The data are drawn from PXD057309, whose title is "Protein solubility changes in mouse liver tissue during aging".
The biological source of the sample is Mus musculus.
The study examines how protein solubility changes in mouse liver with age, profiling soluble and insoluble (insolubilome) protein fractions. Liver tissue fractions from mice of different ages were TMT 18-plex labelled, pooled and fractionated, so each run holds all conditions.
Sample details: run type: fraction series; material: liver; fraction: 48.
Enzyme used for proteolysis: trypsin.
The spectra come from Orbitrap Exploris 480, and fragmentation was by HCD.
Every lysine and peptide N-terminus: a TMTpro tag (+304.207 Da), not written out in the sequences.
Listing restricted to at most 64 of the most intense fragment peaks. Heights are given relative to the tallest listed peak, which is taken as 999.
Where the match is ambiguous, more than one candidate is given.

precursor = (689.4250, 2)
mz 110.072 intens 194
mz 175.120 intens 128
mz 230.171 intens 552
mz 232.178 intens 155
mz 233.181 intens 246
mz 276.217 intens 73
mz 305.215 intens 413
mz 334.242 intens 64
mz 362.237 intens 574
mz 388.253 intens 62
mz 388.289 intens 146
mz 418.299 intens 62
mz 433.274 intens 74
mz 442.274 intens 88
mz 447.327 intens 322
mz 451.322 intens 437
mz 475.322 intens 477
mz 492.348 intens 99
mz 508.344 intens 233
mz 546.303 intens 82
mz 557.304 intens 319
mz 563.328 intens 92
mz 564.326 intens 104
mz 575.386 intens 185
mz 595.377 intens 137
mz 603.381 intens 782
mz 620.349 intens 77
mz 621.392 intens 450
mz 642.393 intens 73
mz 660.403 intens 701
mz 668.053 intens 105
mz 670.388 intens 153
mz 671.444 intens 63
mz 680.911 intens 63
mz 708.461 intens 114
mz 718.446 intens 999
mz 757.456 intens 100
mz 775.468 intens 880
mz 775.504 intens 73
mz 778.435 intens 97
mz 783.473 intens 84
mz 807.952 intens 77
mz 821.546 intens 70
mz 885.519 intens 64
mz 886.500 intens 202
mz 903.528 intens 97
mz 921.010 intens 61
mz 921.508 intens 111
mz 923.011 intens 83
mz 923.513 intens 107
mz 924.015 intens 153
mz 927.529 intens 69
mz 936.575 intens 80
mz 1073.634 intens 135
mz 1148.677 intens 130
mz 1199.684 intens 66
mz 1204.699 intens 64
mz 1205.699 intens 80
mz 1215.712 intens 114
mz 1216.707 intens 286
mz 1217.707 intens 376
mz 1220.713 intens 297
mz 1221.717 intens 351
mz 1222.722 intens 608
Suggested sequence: HDILSGK
Certainty: secure
Chemical formula: C49[13C]14H106N12[15N]4O17
Monoisotopic mass: 1376.8273 Da
Explained intensity: 18%
Bond coverage: 6 of 6
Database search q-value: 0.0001
Source protein: Band 4.1-like protein 4B (Epb41l4b, Q9JMC8)
Location: 187-193
Species: Mus musculus
Order not fixed by the main ion series: none
Peak annotations: 110.072: Imm-H; 305.215: cleaved tag; 442.274: b1; 451.322: y1; 508.344: y2; 557.304: b2; 595.377: y3; 642.393: a3; 670.388: b3; 680.911: prec-17(2+); 708.461: y4; 783.473: b4; 821.546: y5; 927.529: b6; 936.575: y6